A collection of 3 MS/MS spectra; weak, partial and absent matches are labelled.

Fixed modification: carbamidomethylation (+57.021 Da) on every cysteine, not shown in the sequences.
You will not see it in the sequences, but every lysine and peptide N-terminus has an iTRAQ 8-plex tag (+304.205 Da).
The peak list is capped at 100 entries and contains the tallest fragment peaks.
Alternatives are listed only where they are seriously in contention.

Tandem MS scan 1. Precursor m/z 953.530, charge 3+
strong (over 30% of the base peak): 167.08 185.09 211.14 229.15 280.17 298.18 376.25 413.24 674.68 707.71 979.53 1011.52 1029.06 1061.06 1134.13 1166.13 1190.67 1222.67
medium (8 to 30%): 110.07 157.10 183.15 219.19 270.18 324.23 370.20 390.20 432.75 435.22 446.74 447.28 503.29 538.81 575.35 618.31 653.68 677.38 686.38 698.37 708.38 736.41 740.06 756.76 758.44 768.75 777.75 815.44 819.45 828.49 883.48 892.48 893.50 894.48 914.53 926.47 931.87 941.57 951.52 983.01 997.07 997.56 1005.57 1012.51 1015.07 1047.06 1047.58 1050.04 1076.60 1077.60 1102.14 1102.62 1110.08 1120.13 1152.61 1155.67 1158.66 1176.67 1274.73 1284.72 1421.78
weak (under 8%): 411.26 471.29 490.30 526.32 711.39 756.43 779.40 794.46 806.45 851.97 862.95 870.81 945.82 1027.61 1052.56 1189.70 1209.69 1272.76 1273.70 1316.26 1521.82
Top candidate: no reliable match
Neutral mass: 2857.568 Da

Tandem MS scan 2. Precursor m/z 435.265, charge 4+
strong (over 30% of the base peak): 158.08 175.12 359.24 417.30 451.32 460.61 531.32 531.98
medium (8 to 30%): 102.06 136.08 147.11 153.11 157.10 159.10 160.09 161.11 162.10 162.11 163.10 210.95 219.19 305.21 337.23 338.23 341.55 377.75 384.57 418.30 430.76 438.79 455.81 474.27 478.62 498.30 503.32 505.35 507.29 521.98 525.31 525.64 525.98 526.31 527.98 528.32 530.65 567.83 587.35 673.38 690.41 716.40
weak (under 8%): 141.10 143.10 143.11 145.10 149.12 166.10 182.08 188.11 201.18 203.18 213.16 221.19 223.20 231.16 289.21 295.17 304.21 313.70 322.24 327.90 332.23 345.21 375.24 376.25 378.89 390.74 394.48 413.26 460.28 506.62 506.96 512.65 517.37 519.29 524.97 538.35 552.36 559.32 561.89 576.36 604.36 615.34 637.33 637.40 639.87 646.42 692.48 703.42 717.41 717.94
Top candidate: RKEELDLAR
Confidence in the match: likely
Next best: n/a
Neutral mass: 1737.031 Da
Fragment matches: 102.06: immonium E, 175.12: y1+, 231.16: b1++, 305.21: tag ion, 341.55: b3+++, 359.24: y3+, 384.57: b4+++, 430.76: parent-H2O++++, 438.79: b2-NH3++, 460.61: b6+++, 474.27: y4+, 498.30: b7+++, 503.32: b3-NH3++, 521.98: b8+++, 567.83: b4-NH3++, 576.36: b4++, 587.35: y5+, 690.41: b6++, 716.40: y6+

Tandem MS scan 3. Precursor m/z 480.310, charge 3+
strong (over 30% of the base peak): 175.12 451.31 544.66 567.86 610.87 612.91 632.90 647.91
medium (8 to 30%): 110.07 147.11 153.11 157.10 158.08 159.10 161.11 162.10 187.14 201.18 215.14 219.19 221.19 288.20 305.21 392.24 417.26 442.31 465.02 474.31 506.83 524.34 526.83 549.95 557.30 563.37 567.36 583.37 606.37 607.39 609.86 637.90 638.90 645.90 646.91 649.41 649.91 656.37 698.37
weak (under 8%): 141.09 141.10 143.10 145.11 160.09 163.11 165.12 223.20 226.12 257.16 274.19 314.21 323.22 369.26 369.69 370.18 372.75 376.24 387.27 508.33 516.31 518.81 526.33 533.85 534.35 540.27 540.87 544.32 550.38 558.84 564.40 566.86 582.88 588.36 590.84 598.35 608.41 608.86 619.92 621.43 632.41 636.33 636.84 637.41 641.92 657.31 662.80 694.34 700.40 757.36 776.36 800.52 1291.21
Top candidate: SKVELVR
Confidence in the match: possible
Next best: n/a
Neutral mass: 1437.908 Da
Fragment matches: 175.12: y1+, 257.16: y2-NH3+, 274.19: y2+, 369.26: y3-H2O+, 387.27: y3+, 392.24: b1+, 474.31: parent-H2O+++, 516.31: y4+, 524.34: y6++, 526.83: b4++, 583.37: b5++, 598.35: y5-NH3+, 632.90: b6++

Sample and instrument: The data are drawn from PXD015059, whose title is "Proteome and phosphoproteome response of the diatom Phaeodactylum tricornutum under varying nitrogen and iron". Sample: Phaeodactylum tricornutum. The proteins had been digested by trypsin. Mass spectrometer used: LTQ Orbitrap Velos.